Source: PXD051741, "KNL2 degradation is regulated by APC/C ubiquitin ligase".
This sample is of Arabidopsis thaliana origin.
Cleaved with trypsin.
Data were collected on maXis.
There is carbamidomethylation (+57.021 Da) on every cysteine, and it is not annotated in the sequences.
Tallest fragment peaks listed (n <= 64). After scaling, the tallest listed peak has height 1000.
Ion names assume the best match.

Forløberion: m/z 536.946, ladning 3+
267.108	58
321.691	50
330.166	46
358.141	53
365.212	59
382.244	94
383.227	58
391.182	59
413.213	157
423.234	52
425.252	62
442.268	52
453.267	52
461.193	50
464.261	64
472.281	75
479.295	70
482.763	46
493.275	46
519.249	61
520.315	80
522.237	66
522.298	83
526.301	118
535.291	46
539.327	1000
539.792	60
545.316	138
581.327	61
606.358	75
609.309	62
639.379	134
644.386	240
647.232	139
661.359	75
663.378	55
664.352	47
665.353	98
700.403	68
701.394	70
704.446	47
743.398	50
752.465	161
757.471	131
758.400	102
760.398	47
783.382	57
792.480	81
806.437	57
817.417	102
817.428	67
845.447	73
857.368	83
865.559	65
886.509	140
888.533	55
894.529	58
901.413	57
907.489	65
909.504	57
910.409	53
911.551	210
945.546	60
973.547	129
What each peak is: 752.465 -> y6, 413.213 -> y3, 647.232 -> b5, 639.379 -> y5, 526.301 -> y4, 857.368 -> b7, 865.559 -> y7, 493.275 -> int LIHE
What it could be:
1) CELEDPLILIHEK: 99%
Modifications: only the fixed ones; Molecular formula: C71H117N17O23S; Calculated monoisotopic mass: 1607.8229 Da; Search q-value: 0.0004